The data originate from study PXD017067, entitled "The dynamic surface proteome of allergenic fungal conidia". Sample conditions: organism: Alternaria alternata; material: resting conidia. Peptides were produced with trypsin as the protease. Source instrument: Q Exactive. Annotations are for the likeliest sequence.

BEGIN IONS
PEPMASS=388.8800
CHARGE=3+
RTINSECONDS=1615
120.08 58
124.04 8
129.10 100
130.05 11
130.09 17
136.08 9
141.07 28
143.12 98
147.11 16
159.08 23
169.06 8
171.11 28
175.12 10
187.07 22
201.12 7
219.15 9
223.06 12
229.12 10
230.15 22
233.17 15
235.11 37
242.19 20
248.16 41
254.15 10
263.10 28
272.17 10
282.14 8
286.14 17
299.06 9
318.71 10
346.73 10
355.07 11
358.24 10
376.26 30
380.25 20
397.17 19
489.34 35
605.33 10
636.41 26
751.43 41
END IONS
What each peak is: y1 +K (147.11), y2 +T (248.16), y3 +K (376.26), y4 +L (489.34), y5 +F (636.41), y5++ (318.71), y6 +D (751.43), y1-H2O (129.10), y1-NH3 (130.09), y2-H2O (230.15), y3-H2O (358.24), int. GLD (286.14), F immonium (120.08)
ID: GGEGLDFLKTK (prob. 0.99)
Theoretical neutral mass: 1163.6186 Da; Precursor mass error: -0.4 ppm; Backbone bonds with an ion: 6 of 10; Protein match: UDP-N-acetylglucosamine diphosphorylase (AA0117_g11974, A0A177D7D6); Protein positions: 491-501; Measured neutral mass: 1163.618 Da; Order taken from the database: G1-L5